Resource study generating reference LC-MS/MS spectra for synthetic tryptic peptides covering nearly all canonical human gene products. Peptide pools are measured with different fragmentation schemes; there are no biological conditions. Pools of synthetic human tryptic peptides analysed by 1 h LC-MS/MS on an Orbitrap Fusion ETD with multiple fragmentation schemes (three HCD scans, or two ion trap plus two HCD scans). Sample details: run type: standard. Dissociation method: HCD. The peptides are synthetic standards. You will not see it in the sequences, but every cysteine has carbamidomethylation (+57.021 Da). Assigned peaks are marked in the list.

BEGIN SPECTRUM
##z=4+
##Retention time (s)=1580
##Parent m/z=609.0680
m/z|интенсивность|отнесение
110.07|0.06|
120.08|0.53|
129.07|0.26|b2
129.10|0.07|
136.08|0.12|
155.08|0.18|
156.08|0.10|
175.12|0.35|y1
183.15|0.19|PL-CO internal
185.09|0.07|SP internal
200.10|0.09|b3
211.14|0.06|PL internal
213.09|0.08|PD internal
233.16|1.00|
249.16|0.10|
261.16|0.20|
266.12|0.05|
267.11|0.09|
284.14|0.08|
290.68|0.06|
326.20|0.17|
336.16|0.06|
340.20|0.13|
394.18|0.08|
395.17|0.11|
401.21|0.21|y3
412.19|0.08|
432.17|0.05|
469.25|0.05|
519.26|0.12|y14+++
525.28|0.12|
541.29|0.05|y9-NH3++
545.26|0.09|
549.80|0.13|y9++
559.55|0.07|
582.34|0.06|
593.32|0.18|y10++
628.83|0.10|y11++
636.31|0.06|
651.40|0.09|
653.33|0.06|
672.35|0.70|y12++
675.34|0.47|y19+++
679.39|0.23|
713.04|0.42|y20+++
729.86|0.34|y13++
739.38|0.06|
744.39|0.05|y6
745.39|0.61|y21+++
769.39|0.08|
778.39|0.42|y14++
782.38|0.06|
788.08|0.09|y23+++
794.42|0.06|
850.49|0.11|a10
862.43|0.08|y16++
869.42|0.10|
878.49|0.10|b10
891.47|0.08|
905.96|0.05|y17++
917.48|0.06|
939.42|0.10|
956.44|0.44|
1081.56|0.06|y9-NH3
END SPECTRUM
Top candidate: AGAPLGRSPAPDSASPTRLTEPER
Estimated confidence: 99%
PTMs: none
Intensity explained: 51%
Bond coverage: 16 of 23
Order not fixed by the main ion series: G6-R7, P9-A10, P16-R18, L19-E21, P22-E23